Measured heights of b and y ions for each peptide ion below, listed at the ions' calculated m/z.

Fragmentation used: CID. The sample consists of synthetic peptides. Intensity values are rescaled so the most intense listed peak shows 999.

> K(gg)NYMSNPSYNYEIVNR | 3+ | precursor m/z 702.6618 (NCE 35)
251.161	20	y4++
260.629	30	b3++
289.162	240	y2
315.682	20	y5++
326.150	80	b4++
357.188	40	b2
369.666	20	b5++
388.230	619	y3
397.214	70	y6++
426.687	90	b6++
454.235	90	y7++
475.213	40	b7++
501.314	729	y4
518.729	190	b8++
520.251	130	b3
535.767	200	y8++
579.283	20	y9++
600.261	150	b9++
627.809	679	y10++
630.357	999	y5
651.292	140	b4
657.283	480	b10++
684.831	230	y11++
728.347	70	y12++
738.324	450	b5
793.420	490	y6
803.336	460	b12++
852.367	819	b6
859.878	839	b13++
875.399	80	y14++
907.463	689	y7
909.412	340	b14++
932.420	40	y15++
949.420	20	b7
966.433	130	b15++
1036.452	120	b8
1070.526	240	y8
1157.559	40	y9
1199.515	70	b9
1254.611	30	y10
1313.558	30	b10

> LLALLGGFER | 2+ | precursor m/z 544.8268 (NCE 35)
175.119	20	y1
227.175	130	b2
298.213	180	b3
304.162	20	y2
411.297	300	b4
431.743	60	y8++
451.230	40	y3
488.285	20	y9++
508.251	190	y4
524.381	430	b5
565.273	999	y5
581.402	110	b6
638.424	30	b7
678.357	390	y6
785.492	20	b8
791.441	140	y7
862.478	420	y8
914.535	30	b9

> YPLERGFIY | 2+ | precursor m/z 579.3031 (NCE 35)
182.081	152	y1
261.123	109	b2
295.165	119	y2
374.207	33	b3
432.224	185	b7++
449.245	43	y7++
488.766	869	b8++
497.771	999	y8++
499.255	33	y4
503.250	54	b4
655.356	87	y5
659.351	65	b5
716.373	98	b6
784.399	174	y6
863.441	337	b7
897.483	413	y7
976.525	489	b8
994.536	141	y8

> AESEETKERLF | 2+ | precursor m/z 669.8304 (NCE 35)
201.087	30	b2
279.170	20	y2
288.119	30	b3
397.232	20	y6++
417.162	30	b4
435.271	170	y3
452.698	70	b8++
461.753	50	y7++
526.275	50	y8++
530.749	410	b9++
546.204	50	b5
564.314	290	y4
569.791	999	y9++
587.291	270	b10++
634.312	70	y10++
647.252	50	b6
692.409	170	y5
775.347	40	b7
793.457	340	y6
904.389	100	b8
922.499	180	y7
1051.542	50	y8
1060.491	30	b9
1138.574	110	y9

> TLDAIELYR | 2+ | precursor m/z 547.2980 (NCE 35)
175.119	30	y1
215.139	250	b2
330.166	130	b3
338.182	190	y2
382.719	60	y6++
401.203	150	b4
440.232	30	y7++
451.266	140	y3
496.774	160	y8++
514.287	210	b5
580.309	539	y4
643.330	80	b6
693.393	280	y5
756.414	90	b7
764.430	200	y6
879.457	999	y7
919.477	30	b8